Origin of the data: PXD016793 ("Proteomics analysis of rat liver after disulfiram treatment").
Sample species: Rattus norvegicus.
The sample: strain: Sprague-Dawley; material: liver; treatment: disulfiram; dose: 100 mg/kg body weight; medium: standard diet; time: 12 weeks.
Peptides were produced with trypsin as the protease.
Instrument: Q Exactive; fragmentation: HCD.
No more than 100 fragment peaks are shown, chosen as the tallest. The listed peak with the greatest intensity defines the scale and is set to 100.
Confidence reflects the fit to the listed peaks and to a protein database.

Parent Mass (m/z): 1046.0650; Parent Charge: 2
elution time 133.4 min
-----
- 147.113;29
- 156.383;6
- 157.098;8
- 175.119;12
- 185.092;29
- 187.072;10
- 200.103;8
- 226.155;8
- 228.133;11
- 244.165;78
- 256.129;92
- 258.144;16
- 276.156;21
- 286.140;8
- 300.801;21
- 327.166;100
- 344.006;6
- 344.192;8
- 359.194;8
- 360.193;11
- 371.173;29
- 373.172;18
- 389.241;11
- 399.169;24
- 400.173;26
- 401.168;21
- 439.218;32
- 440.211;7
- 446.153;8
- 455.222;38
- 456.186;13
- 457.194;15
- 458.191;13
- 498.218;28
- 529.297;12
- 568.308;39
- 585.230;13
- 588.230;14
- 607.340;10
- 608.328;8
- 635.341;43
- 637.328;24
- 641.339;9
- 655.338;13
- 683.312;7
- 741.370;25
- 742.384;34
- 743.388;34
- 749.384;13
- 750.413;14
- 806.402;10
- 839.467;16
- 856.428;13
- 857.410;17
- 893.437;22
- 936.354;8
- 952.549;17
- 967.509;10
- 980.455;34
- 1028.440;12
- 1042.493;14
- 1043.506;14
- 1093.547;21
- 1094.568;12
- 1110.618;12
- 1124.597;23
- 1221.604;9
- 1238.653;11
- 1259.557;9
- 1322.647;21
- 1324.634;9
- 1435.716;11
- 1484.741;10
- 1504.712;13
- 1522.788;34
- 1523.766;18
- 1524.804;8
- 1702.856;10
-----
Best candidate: RLNAGEVVIGDGGFVFALEK, good
Mods: none | Calculated monoisotopic mass: 2090.1160 Da | Error: -0.3 ppm | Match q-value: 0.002 | Measured neutral mass: 2090.115 Da | Cleavage: one end was not made by the enzyme
Interpreted peaks: 147.113 y1; 276.156 y2; 389.241 y3; 607.340 y5; 967.509 y9; 641.339 b6; 839.467 b8; 952.549 b9; 1124.597 b11; 1238.653 b13; 258.144 y2-H2O; 1221.604 b13-NH3